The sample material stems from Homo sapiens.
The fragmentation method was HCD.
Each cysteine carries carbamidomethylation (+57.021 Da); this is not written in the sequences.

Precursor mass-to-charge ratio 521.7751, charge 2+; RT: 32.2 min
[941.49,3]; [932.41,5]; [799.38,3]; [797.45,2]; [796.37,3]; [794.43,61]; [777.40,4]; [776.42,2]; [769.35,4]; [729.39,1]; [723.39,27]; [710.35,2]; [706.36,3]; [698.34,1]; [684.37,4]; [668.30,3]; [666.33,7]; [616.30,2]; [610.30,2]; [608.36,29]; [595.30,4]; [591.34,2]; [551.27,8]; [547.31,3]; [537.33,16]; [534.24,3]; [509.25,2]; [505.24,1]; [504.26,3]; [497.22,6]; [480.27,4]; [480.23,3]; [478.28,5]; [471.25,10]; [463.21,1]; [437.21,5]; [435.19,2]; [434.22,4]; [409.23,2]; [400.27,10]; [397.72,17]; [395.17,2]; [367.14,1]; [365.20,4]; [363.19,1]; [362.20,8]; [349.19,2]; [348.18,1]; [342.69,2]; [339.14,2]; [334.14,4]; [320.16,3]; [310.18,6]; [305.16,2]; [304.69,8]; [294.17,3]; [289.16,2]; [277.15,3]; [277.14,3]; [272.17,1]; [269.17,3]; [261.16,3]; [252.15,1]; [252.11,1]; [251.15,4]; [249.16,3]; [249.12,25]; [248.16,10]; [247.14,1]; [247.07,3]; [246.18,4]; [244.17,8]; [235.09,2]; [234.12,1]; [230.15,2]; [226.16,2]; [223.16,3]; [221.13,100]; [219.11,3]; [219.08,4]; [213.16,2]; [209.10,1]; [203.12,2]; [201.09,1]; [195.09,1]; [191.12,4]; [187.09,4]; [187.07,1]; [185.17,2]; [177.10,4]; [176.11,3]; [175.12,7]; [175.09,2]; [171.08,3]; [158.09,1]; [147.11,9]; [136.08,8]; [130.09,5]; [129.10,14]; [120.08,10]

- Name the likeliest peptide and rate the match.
  TFADAHRPK 99%

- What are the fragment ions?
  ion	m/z
y1	147.11
y2	244.17
y3	400.27
y4	537.33
y4^2	269.17
y5	608.36
y5^2	304.69
y6	723.39
y6^2	362.20
y7	794.43
y7^2	397.72
y8	941.49
y8^2	471.25
b2	249.12
b3	320.16
b4	435.19
b7	799.38
y1-H2O	129.10
y1-NH3	130.09
y2-H2O	226.16
y5-NH3	591.34
y6-NH3	706.36
y7-H2O	776.42
y7-NH3	777.40
a2	221.13
internal-AD	187.07
internal-FA-CO	191.12
internal-AH	209.10
internal-FA	219.11
internal-HR	294.17
internal-FAD	334.14
internal-AHR	365.20
internal-ADAH	395.17
internal-DAHR	480.23
immonium F	120.08

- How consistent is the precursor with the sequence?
  Referenced to the computed m/z of 521.7751, the error is +0.1 ppm.